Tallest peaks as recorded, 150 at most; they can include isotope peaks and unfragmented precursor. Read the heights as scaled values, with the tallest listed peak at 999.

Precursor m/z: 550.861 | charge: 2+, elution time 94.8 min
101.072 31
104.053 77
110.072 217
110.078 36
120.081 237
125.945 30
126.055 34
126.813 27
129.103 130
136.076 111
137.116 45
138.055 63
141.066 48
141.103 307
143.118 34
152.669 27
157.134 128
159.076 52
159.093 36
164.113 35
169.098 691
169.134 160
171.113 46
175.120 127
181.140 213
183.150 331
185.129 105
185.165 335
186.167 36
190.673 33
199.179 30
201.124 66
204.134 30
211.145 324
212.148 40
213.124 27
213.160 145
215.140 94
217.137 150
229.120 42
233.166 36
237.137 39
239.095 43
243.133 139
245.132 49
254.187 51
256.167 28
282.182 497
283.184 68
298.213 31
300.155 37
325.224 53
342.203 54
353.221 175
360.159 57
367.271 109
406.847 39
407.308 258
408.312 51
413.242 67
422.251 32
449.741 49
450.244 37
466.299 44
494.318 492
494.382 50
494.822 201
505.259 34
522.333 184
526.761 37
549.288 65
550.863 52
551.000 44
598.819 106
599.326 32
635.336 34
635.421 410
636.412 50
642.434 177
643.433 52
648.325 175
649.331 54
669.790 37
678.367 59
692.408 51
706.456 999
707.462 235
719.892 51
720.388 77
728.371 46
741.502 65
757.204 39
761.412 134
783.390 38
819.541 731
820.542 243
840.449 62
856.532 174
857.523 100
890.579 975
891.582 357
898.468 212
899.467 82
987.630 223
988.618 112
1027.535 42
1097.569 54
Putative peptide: LPAIALDLLR(+6)
Probability: 99%
Also possible: none found
Calculated mass: 1099.7061 Da; Bond coverage: 8 of 9; Source protein: Myb-binding protein 1A (MYBBP1A, Q9BQG0); Position in protein: 264-273; Taxon: Homo sapiens
Peak labels: 141.10 int. PA-CO, 157.13 int. AI-CO, 164.11 y1-NH3, 169.10 int. PA, 181.14 y1, 183.15 a2, 185.13 int. AI, 201.12 int. LD-CO, 211.15 b2, 212.15 b2 M+1, 229.12 int. LD, 254.19 a3, 256.17 int. AIA, 282.18 b3, 283.18 b3 M+1, 298.21 int. IAL, 300.16 int. ALD, 342.20 int. LDL, 353.22 int. PAIA, 407.31 y3, 408.31 y3 M+1, 413.24 int. IALD, 466.30 b5, 494.32 y9(2+), 494.82 y9(2+) M+1, 522.33 y4, 550.86 p(2+), 635.42 y5, 706.46 y6, 707.46 y6 M+1, 819.54 y7, 820.54 y7 M+1, 890.58 y8, 891.58 y8 M+1, 987.63 y9

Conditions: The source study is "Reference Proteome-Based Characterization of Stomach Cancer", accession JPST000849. Organism: Homo sapiens. The sample: strain: SNU-1; material: cells; health: stomach cancer; fraction: fraction 7. Digested with trypsin. Mass spectrometer: Q Exactive. Fragmentation method: HCD.